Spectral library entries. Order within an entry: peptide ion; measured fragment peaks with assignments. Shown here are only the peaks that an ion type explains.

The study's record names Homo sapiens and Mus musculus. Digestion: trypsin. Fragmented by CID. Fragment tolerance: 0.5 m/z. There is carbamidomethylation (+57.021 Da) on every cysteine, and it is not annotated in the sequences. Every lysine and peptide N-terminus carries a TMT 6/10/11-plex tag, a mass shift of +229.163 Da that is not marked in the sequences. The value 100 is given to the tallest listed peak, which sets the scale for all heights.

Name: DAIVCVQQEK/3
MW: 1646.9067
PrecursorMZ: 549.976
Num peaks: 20
376.3 88 y1
377.3 14 y1 iso1
394.8 21 b5++
430.7 21 y5++
444.3 100 b6++
505.2 79 y2
508.3 8 b7++
510.8 18 y6++
529.5 27 b3
572.4 30 b8++
608.0 9 y8-H2O++
615.4 6 y3-H2O
628.3 37 b4
633.4 41 y3
634.2 7 y3 iso1
637.0 68 b9++
761.3 24 y4
788.5 35 b5
887.5 32 b6
1015.4 10 b7
Est. probability: 0.99

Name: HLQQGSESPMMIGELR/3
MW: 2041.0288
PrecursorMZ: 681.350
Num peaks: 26
304.6 10 b3++
367.2 6 b1
440.7 6 b6++
473.6 29 y8++
474.2 25 y4
505.6 30 b7++
517.5 20 y9++
539.9 61 b8-H2O++
548.8 100 b8++
587.4 24 y5
588.4 5 y5 iso1
608.4 26 b3
609.4 7 b3 iso1
653.8 16 y12++ or b10-H2O++
662.8 36 b10++
708.9 13 y13-H2O++
718.2 10 y6 or y13++
719.3 14 b4-NH3 or b11-H2O++
728.4 26 b11++
784.8 24 b12++
813.5 13 b13++
849.5 7 y7
946.4 52 y8
1033.6 21 y9
1078.4 4 b8-H2O
1096.5 18 b8
Est. probability: 0.99

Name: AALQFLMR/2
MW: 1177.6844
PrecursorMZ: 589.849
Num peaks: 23
175.1 8 y1
273.3 11 a1
289.1 19 y2-NH3
301.3 13 b1
344.2 5 a2
372.3 32 b2
419.3 7 y3
457.4 7 a3
485.3 19 b3
549.3 11 y4-NH3
566.4 23 y4
581.2 26 p-H2O++
613.4 48 b4
614.4 6 b4 iso1
694.1 12 y5
742.6 5 b5-H2O
760.4 79 b5
761.4 8 b5 iso1
807.4 16 y6
845.5 4 a6
873.5 100 b6
878.5 34 y7
1004.4 34 b7
Est. probability: 0.99

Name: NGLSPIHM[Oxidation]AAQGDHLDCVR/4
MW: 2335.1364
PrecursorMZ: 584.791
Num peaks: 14
434.2 13 y3
475.0 55 b7++
509.4 100 y13+++
514.3 16 b3
548.3 25 b8++
549.2 46 y4
601.4 33 b4
602.5 10 b4 iso1
621.3 27 y11++
695.0 66 y12++
763.3 33 y13++
769.6 62 b13++
811.4 62 b6
812.4 18 b6 iso1
Est. probability: 0.99